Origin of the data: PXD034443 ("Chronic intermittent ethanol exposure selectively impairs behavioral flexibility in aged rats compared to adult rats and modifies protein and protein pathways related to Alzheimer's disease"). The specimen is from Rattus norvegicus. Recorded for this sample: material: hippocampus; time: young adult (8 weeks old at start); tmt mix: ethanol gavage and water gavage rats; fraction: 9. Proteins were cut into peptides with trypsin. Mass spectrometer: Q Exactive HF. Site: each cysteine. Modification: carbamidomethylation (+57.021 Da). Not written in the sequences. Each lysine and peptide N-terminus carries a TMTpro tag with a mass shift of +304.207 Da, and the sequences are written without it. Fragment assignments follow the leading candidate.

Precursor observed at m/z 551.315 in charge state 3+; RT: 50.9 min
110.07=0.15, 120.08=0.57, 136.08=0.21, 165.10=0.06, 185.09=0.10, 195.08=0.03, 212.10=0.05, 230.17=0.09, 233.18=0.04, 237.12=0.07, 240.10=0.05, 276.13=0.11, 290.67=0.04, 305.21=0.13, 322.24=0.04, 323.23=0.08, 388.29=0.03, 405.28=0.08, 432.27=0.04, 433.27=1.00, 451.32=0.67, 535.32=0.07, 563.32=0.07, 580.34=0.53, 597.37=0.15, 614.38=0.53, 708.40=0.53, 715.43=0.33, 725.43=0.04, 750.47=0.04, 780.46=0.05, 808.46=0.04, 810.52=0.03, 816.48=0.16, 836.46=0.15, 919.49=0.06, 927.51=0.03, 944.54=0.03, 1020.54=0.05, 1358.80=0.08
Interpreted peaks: {"imm F": 120.08, "imm Y": 136.08, "internal FQ": 276.13, "intact tag": 305.21, "a1": 405.28, "b1": 433.27, "y1": 451.32, "b2-NH3": 563.32, "b2": 580.34, "y2": 614.38, "b3": 708.40, "y3": 715.43, "a4": 808.46, "y4": 816.48, "b4": 836.46, "b5-H2O": 919.49, "y5-NH3": 927.51, "y5": 944.54, "b6-H2O": 1020.54}
Candidates: {"QFQQTTYK": "high, 99%"}
Modified residues: only the fixed ones | Formula: C63[13C]14H120N14[15N]4O21 | Bond coverage: 7 of 7 | Protein's organism: Rattus norvegicus | Order not shown by the fragments: none